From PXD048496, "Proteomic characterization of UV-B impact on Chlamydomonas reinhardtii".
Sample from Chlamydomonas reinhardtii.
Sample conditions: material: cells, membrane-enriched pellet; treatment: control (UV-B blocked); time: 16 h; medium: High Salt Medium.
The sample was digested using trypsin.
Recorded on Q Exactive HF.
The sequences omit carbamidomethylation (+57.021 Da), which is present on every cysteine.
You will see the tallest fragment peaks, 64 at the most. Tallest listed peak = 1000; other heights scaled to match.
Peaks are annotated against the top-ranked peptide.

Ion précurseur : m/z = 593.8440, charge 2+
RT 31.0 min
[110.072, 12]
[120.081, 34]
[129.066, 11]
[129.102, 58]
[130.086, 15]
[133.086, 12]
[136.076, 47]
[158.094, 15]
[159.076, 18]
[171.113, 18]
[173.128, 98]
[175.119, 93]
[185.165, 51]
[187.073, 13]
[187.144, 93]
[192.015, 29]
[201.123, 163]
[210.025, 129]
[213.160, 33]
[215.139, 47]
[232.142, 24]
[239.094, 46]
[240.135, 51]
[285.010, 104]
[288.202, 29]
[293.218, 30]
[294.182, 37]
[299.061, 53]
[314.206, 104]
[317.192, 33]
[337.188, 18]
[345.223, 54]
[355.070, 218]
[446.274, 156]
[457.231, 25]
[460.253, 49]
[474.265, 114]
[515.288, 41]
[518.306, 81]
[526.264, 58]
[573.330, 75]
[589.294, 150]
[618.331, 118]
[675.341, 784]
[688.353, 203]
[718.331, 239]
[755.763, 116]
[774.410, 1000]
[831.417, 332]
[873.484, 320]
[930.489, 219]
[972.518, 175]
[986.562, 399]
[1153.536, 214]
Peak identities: y_1 at 175.119, y_4 at 446.274, y_7 at 675.341, y_8 at 774.410, y_9 at 873.484, y_10 at 986.562, b_2 at 201.123, b_3 at 314.206, y_1-NH3 at 158.094, a_2 at 173.128, internal DA-CO at 159.076, internal VL-CO at 185.165, internal DA at 187.073, internal VL at 213.160
Putative peptide: TVLVVGGDALSR (confident)
Chemical formula: C51H91N15O17; Calculated mass: 1185.6717 Da; Precursor mass error: +1.4 ppm; Explained intensity: 49%; Backbone bonds with an ion: 6 of 11; From protein: beta-ketoacyl-[acyl-carrier-protein] synthase III (CHLRE_04g216950v5, A0A2K3DTB8); Protein positions: 174-185; Precursor neutral mass: 1185.673 Da